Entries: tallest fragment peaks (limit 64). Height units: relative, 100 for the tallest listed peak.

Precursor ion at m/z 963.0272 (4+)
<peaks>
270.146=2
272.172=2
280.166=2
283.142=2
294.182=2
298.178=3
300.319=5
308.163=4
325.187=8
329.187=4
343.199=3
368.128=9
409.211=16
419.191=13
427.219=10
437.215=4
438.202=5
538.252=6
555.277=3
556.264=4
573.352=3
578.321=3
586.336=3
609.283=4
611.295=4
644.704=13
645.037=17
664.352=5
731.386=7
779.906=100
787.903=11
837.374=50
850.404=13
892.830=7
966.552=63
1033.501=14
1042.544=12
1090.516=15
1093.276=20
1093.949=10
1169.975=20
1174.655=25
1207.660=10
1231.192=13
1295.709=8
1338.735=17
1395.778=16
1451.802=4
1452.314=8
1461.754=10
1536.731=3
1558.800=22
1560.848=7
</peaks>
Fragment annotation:
966.552,y(17)²⁺
644.704,y(17)³⁺
1174.655,y(21)²⁺
1231.192,y(22)²⁺ +L
1338.735,y(24)²⁺ +SQ
892.830,y(24)³⁺
343.199,b(3) +QTI
325.187,b(3)-H2O
427.219,b(4)-NH3
555.277,b(5)-H2O
556.264,b(5)-NH3
1042.544,b(10)-H2O
283.142,internal-PQG
645.037,y(17)³⁺+i
ID: QTITESSSLLLSQLTSLDPQGPPRRPPPHILDQVK (60%) / none of these (40%)
Measured neutral mass: 3848.080 Da

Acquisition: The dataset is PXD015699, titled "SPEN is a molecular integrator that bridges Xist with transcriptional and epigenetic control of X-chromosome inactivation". The sample material stems from Mus musculus. Conditions of this sample: material: nuclear extract; extract: GFP-trap immunoprecipitate. Digestion enzyme: trypsin. Peptides were fragmented with HCD and the spectra were recorded on Q Exactive HF-X.